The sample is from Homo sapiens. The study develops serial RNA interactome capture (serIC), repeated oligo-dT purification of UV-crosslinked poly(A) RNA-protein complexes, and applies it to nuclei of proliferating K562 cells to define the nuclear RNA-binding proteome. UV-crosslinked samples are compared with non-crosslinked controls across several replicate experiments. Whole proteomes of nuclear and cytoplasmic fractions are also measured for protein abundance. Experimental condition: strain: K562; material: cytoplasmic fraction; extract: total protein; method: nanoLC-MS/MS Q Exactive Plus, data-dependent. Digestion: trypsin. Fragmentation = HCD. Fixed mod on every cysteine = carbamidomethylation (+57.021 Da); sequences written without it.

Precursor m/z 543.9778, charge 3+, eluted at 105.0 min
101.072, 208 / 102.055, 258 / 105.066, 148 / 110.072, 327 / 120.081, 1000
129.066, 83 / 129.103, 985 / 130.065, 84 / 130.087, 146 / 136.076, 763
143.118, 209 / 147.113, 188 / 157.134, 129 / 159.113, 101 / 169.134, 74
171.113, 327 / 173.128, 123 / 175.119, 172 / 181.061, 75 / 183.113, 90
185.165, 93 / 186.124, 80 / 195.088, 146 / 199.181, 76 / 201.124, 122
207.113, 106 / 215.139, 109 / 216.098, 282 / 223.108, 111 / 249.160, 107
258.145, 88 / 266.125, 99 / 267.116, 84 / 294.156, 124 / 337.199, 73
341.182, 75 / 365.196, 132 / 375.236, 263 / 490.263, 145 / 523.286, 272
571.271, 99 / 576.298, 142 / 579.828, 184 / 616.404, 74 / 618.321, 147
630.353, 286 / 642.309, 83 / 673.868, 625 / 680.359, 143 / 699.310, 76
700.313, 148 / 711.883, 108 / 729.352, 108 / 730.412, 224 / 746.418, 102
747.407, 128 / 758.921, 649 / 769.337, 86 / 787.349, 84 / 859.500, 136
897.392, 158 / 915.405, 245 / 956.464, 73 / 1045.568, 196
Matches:
#1 LGLSTLGELKQN[+0.9840]LSR, probability 98%
Mods: deamidation on N12; Chemical formula: C70H124N20O24; Theoretical neutral mass: 1628.9097 Da; Error: +1.1 ppm; Matched intensity: 37%; Cleavages seen: 12 of 14; Residues whose order the peaks leave open: G7-E8, L13-S14
Annotated peaks: y14^2 = 758.921 | y12^2 = 673.868 | b2 = 171.113 | y11^2 = 630.353 | y9^2 = 523.286 | y3 = 375.236 | E immonium = 102.055 | y13^2 = 730.412 | a2 = 143.118 | Q immonium = 101.072 | y9 = 1045.568 | y10^2 = 579.828 | y1 = 175.119 | y5 = 618.321 | y4 = 490.263 | y7 = 859.500 | y6-NH3^2 = 365.196 | y6 = 746.418 | internal GLS = 258.145